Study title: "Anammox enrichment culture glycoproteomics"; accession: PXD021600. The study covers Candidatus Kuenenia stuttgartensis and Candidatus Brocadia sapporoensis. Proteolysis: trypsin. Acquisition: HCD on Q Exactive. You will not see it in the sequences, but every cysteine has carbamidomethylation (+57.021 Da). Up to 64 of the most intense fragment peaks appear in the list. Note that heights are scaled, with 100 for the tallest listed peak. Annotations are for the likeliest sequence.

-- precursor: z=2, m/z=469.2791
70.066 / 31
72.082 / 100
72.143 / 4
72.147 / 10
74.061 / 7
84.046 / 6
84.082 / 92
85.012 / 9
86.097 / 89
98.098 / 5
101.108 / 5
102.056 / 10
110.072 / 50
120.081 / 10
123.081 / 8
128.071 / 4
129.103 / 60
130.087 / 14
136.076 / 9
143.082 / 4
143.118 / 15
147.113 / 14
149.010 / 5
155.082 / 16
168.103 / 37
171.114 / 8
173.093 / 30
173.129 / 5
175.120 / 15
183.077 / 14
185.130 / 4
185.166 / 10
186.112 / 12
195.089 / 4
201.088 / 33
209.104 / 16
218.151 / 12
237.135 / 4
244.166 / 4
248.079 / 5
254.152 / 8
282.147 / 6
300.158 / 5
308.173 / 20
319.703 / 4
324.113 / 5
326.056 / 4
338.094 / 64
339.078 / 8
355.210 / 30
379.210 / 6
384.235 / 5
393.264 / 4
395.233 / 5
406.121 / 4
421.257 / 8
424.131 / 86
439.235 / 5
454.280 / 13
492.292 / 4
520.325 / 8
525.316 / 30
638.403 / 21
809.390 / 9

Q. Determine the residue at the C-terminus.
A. Lysine, i.e. K.

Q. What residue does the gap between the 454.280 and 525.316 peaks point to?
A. Gap: 71.036 | Match: alanine (A) | Residue mass: 71.037

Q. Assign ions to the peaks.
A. 147.11 -> y1+, 218.15 -> y2+, 355.21 -> y3+, 454.28 -> y4+, 525.32 -> y5+, 638.40 -> y6+, 319.70 -> y6++, 201.09 -> b2+, 300.16 -> b3+, 129.10 -> y1-H2O+, 130.09 -> y1-NH3+, 183.08 -> b2-H2O+, 282.15 -> b3-H2O+, 395.23 -> b4-H2O+, 102.06 -> a1+, 173.09 -> a2+, 143.12 -> int AV-CO, 171.11 -> int AV, 185.13 -> int LA, 209.10 -> int HA, 237.14 -> int VH, 308.17 -> int AVH, 379.21 -> int AVHA, 421.26 -> int LAVH, 72.08 -> imm V, 84.05 -> imm E-H2O, 84.08 -> imm K-NH3, 86.10 -> imm L/I, 101.11 -> imm K, 110.07 -> imm H

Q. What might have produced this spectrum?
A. EAVLAVHAK (prob. 0.99)

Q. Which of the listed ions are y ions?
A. y1, y2, y3, y4, y5 and y6.

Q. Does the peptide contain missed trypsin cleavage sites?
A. The peptide contains none.

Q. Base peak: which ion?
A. The identity of the m/z 72.082 peak is imm V: the immonium ion of valine.